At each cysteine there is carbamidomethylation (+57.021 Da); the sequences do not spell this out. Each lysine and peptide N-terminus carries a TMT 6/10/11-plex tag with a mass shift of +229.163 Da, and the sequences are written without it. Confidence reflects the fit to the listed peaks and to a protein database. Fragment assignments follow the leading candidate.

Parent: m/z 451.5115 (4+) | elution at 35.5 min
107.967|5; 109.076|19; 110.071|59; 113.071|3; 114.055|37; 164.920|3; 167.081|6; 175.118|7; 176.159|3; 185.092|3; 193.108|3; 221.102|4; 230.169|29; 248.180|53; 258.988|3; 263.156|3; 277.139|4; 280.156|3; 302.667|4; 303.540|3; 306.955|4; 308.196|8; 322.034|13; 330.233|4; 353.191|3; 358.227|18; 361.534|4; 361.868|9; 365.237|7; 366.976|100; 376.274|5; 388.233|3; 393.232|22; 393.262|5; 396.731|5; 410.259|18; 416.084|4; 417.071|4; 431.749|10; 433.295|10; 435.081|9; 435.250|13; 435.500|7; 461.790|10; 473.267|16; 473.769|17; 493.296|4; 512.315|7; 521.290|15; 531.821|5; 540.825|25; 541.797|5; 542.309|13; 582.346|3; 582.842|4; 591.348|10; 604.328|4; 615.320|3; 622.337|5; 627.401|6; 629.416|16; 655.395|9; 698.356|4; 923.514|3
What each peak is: imm H at 110.07, whole tag at 230.17, y6 3+ at 308.20, a1 at 365.24, y1 at 376.27, b1 at 393.23, y5 2+ at 393.26, y2 at 433.30, y6 2+ at 461.79, a2 at 493.30, y7 2+ at 512.32, b2 at 521.29, y8-H2O 2+ at 531.82, y8 2+ at 540.83, y9-H2O 2+ at 582.35, y9-H2O 2+ iso1 at 582.84, y9 2+ at 591.35, b3-H2O at 604.33, b3 at 622.34, y4 at 629.42
Rank 1: YQTTGTHRPVGK (99%)
Modified residues: only the fixed ones; Molecular formula: C74[13C]8H133N21[15N]2O22; Calculated mass: 1802.0205 Da; Error: -2.0 ppm; Bond coverage: 10 of 11; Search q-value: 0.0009; Species: Mus musculus; Order not shown by the fragments: P9-V10

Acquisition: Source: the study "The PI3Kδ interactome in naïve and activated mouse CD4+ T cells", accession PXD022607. This sample is of Mus musculus origin. Sample details: material: CD4+ T cell blasts; extract: streptavidin affinity purification; mixed: p110δ-AviTag vs control pull-down, unstimulated vs TCR-stimulated. The proteins had been digested by trypsin. Mass spectrometer Q Exactive Plus, fragmentation HCD.